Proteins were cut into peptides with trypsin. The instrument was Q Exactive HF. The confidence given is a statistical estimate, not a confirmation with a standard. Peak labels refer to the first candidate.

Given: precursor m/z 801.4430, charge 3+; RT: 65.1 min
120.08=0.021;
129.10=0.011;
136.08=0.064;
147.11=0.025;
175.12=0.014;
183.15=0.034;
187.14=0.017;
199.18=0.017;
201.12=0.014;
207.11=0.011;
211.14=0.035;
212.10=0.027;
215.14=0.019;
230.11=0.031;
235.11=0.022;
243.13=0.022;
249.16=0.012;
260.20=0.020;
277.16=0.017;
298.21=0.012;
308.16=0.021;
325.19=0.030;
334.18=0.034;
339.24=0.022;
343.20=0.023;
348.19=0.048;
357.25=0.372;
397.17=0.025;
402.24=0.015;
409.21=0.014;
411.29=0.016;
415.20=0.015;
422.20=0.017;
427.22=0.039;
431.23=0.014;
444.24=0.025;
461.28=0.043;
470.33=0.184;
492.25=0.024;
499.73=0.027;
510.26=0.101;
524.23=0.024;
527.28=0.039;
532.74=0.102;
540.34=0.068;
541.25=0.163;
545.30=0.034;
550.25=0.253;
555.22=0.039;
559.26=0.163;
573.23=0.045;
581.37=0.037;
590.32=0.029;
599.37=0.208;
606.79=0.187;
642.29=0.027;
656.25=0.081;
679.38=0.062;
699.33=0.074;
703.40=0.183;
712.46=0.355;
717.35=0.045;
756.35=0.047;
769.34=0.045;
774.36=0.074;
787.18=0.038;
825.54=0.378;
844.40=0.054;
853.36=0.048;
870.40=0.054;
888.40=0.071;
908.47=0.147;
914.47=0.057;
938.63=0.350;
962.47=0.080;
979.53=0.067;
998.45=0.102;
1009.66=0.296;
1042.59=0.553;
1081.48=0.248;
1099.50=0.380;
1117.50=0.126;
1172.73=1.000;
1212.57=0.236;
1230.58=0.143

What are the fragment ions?
y1 +K = 147.11, y2 +L = 260.20, y3 +P = 357.25, y4 +L = 470.33, y5 +E = 599.37, y6 +L = 712.46, y7 +L = 825.54, y8 +L = 938.63, y9 +A = 1009.66, y10 +Y = 1172.73, b2 +QT = 230.11, b3 +L = 343.20, b4 +T = 444.24, b5 +T = 545.30, b7 +GD = 717.35, b8 +G = 774.36, b9 +N = 888.40, b11 +QT = 1117.50, y1-H2O = 129.10, y3-H2O = 339.24, y5-H2O = 581.37, b2-H2O = 212.10, b3-H2O = 325.19, b4-NH3 = 427.22, b5-H2O = 527.28, b7-H2O = 699.33, b8-H2O = 756.35, b9-H2O = 870.40, b10-H2O = 998.45, b11-H2O = 1099.50, b12-H2O = 1212.57, int(LP-CO) = 183.15, int(TL-CO) = 187.14, int(YA-CO) = 207.11, int(LP) = 211.14, int(TL) = 215.14, int(YA) = 235.11, int(LE) = 243.13, int(IY-CO) = 249.16, int(IY) = 277.16, int(ALL) = 298.21, int(IYA) = 348.19, int(ALLL) = 411.29, int(IYAL) = 461.28, Imm-Y = 136.08

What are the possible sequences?
* QTLTTGDGNQTIYALLLELPLK, probability 99%

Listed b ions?
b2, b3, b4, b5, b7, b8, b9 and b11.

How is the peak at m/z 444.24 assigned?
m/z 444.24: b4, the first 4 residues (QTLT), charge 1+.

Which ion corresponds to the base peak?
m/z 1172.73 = y10; the last 10 residues (YALLLELPLK), charge 1+.